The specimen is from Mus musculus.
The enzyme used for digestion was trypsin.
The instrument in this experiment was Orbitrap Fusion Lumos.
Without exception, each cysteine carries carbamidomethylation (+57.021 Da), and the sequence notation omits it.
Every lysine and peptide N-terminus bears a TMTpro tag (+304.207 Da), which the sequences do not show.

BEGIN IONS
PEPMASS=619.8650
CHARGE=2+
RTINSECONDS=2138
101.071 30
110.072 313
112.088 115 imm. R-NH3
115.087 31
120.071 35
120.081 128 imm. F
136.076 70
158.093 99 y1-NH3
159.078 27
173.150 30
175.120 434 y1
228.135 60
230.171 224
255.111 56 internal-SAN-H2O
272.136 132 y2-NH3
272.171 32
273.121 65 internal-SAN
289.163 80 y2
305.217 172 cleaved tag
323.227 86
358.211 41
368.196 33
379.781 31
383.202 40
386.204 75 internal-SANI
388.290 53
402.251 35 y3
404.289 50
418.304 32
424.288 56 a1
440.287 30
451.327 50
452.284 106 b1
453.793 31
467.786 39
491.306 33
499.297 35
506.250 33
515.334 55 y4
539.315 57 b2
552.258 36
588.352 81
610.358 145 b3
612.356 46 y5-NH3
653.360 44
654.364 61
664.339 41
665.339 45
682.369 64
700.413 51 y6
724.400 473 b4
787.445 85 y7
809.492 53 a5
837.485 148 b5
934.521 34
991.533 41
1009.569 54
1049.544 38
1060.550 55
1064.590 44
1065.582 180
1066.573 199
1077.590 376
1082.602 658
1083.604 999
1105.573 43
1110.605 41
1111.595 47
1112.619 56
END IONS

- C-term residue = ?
  It is arginine (R).

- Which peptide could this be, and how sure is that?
  1. FSANIINR: secure